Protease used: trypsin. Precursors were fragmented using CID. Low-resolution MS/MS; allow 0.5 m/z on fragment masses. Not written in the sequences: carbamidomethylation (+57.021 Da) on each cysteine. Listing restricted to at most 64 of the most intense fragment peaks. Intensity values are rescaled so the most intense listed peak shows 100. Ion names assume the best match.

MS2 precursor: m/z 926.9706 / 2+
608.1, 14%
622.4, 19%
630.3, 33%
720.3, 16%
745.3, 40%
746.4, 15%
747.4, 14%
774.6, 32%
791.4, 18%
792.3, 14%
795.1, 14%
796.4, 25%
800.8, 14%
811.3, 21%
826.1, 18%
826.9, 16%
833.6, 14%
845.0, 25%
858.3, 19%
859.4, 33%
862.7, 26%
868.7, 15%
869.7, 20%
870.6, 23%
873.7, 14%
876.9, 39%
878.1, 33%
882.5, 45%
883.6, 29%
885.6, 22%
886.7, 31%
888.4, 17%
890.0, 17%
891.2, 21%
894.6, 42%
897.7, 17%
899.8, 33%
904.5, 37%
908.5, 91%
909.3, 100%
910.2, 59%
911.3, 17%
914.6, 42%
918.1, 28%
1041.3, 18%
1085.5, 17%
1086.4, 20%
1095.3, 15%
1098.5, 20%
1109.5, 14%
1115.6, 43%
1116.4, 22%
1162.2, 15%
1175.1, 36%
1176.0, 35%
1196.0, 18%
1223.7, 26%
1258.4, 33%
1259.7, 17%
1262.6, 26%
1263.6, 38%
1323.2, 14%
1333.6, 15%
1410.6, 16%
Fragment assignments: y6+ = 630.3; y7+ = 745.3; y8+ = 858.3; y11+ = 1115.6; y13+ = 1333.6; y15++ = 791.4; b9+ = 882.5; b12+ = 1223.7; b7-H2O+ = 720.3; y12+ or b13-H2O+ = 1262.6; p-H2O++ = 918.1; y7+ isotope = 746.4; b9+ isotope = 883.6; y11+ isotope = 1116.4
Candidate sequences:
1) EAATFAFGSILDGPSLEK (99%)
Modifications: none
Molecular formula: C84H129N19O28
Calculated mass: 1851.9254 Da
Precursor error: +0.6 ppm
Order not shown by the fragments: E1-A3, T4-F5, A6-F7, G8-S9, G13-K18